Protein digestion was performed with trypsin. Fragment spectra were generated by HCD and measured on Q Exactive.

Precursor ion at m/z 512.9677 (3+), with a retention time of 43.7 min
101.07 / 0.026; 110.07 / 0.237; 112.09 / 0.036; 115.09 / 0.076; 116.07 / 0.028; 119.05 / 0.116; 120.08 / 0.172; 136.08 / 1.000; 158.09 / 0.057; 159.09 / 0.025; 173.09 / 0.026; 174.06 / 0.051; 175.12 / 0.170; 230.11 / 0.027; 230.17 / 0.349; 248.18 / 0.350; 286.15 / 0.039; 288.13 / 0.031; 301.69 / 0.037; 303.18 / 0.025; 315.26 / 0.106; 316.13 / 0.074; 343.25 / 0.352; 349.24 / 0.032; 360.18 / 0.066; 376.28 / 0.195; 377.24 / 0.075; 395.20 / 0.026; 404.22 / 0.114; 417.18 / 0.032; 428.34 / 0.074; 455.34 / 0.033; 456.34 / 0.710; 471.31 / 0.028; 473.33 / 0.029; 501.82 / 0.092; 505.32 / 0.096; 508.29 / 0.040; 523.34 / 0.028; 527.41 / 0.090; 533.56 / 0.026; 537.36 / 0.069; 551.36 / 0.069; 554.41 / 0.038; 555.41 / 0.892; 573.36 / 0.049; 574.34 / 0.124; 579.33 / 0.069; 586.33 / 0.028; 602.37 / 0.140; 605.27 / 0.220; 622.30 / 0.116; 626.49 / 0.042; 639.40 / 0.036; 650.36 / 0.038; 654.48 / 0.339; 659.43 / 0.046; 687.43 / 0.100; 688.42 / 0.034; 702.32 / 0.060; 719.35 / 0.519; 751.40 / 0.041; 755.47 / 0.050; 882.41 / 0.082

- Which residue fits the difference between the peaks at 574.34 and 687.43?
  Spacing 113.09 -> leucine or isoleucine (L/I), residue mass 113.08.

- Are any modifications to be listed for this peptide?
  Yes. To be listed: a TMT 6/10/11-plex tag on the N-terminus.

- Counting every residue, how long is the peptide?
  Peptide length = 13 residues.

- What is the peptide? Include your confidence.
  {"(+229.16)-LSSGLVTAALYGR": 0.90}

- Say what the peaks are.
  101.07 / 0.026 none; 110.07 / 0.237 none; 112.09 / 0.036 imm R-NH3; 115.09 / 0.076 none; 116.07 / 0.028 none; 119.05 / 0.116 none; 120.08 / 0.172 none; 136.08 / 1.000 imm Y; 158.09 / 0.057 y1-NH3; 159.09 / 0.025 none; 173.09 / 0.026 none; 174.06 / 0.051 none; 175.12 / 0.170 y1; 230.11 / 0.027 none; 230.17 / 0.349 intact tag; 248.18 / 0.350 none; 286.15 / 0.039 none; 288.13 / 0.031 none; 301.69 / 0.037 none; 303.18 / 0.025 none; 315.26 / 0.106 a1; 316.13 / 0.074 none; 343.25 / 0.352 b1; 349.24 / 0.032 none; 360.18 / 0.066 none; 376.28 / 0.195 none; 377.24 / 0.075 none; 395.20 / 0.026 y3; 404.22 / 0.114 none; 417.18 / 0.032 none; 428.34 / 0.074 none; 455.34 / 0.033 none; 456.34 / 0.710 none; 471.31 / 0.028 none; 473.33 / 0.029 none; 501.82 / 0.092 none; 505.32 / 0.096 none; 508.29 / 0.040 y4; 523.34 / 0.028 none; 527.41 / 0.090 none; 533.56 / 0.026 none; 537.36 / 0.069 none; 551.36 / 0.069 none; 554.41 / 0.038 none; 555.41 / 0.892 none; 573.36 / 0.049 none; 574.34 / 0.124 b4; 579.33 / 0.069 y5; 586.33 / 0.028 none; 602.37 / 0.140 none; 605.27 / 0.220 none; 622.30 / 0.116 none; 626.49 / 0.042 none; 639.40 / 0.036 none; 650.36 / 0.038 y6; 654.48 / 0.339 none; 659.43 / 0.046 a5; 687.43 / 0.100 b5; 688.42 / 0.034 none; 702.32 / 0.060 none; 719.35 / 0.519 none; 751.40 / 0.041 y7; 755.47 / 0.050 none; 882.41 / 0.082 none

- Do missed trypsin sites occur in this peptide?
  Zero missed sites.